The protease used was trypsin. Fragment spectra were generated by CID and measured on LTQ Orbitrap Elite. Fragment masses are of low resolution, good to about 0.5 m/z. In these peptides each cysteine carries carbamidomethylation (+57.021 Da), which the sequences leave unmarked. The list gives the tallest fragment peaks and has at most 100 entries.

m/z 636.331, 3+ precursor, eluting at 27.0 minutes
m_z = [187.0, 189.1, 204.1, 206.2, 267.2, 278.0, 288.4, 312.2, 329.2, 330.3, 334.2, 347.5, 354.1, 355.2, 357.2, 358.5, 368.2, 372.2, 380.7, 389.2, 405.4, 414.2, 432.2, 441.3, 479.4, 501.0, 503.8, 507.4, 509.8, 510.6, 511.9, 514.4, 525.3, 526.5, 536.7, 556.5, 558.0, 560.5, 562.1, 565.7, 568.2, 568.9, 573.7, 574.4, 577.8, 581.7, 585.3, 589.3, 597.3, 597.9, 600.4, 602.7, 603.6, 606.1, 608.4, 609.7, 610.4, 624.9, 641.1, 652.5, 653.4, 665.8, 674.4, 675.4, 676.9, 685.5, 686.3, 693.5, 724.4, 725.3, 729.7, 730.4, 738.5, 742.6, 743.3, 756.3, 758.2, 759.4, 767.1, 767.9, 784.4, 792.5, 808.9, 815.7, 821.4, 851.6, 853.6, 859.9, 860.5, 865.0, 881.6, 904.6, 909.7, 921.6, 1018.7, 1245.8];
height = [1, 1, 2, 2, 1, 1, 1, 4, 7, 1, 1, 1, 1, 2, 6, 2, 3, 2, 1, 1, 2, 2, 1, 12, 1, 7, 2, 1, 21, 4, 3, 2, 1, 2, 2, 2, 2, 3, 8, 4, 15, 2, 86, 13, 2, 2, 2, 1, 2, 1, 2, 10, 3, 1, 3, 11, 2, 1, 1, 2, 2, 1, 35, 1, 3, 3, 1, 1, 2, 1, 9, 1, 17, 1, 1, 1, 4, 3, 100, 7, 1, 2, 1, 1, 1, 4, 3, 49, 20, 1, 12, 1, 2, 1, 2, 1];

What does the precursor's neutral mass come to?
In daltons, 1905.971, from (m/z − 1.00728) × 3.

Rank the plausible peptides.
TSWGQVTEHPVEVKPGR
ID confidence: 99%
Not ruled out: none in contention

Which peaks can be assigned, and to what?
y3+ (329.2) | y5+ (556.5) | y6+ (685.5) | y8+ (881.6) | y8++ (441.3) | y9++ (509.8) | y10++ (574.4) | y12++ (674.4) | y13++ (738.5) | y14++ (767.1) | y15++ (859.9) | y15+++ (573.7) | b10++ (562.1) | y3-NH3+ (312.2) | y9-H2O++ (501.0) | y13-H2O++ (729.7) | b3-H2O+ (357.2) | y16+++ or b11-H2O++ (602.7) | y6+ M+1 (686.3)